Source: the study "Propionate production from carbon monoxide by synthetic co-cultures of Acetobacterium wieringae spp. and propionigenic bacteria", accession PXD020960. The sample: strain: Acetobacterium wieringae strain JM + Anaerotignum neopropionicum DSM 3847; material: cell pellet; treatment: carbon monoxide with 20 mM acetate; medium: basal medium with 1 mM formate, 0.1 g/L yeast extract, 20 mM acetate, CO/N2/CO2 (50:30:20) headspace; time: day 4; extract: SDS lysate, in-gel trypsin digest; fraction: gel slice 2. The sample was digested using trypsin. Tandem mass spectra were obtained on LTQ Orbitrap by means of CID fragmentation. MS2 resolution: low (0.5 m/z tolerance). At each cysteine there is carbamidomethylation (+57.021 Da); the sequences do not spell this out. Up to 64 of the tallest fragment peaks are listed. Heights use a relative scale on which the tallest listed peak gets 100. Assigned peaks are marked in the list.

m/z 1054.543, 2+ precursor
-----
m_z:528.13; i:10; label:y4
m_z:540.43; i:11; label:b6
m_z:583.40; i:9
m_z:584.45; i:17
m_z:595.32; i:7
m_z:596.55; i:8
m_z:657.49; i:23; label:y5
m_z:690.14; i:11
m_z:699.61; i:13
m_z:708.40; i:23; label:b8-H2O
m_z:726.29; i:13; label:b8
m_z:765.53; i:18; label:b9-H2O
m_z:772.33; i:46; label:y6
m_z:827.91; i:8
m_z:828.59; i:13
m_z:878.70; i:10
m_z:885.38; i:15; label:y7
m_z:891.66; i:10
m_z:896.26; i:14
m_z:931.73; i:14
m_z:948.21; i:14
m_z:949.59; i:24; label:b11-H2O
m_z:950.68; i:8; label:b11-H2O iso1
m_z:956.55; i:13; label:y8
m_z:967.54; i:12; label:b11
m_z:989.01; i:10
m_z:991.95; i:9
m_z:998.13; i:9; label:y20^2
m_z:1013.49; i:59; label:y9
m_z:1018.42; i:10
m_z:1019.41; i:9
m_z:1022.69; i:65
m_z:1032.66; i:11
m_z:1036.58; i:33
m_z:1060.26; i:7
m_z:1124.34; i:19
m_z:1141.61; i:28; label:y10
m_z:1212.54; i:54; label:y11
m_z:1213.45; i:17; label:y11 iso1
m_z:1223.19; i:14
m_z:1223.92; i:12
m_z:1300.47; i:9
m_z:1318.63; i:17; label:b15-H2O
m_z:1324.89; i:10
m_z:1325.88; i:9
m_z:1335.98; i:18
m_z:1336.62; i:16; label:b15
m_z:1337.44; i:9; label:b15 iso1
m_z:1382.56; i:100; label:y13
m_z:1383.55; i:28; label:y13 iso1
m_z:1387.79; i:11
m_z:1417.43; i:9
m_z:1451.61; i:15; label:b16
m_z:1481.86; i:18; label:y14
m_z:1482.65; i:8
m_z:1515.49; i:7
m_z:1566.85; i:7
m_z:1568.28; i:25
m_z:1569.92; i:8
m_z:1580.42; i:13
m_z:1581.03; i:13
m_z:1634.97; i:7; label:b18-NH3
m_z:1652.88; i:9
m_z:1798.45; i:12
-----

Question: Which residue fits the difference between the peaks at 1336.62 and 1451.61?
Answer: Gap of 114.99 observed, consistent with residue mass 115.03 for aspartate (D).

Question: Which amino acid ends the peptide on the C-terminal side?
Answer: Tyrosine, symbol Y.

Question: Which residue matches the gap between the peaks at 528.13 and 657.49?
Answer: The residue mass of glutamate (E) is 129.04, which matches the gap of 129.36.

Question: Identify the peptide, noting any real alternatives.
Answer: IGIGAQSVGIAQGAIDEAM[+15.9949]KY
Certainty: near certain
Competing matches: none found

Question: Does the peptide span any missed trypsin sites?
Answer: Number missed: 1, directly after K20.

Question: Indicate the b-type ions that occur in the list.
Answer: b6, b8, b11, b15 and b16.

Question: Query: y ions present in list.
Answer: y4, y5, y6, y7, y8, y9, y10, y11, y13, y14 and y20.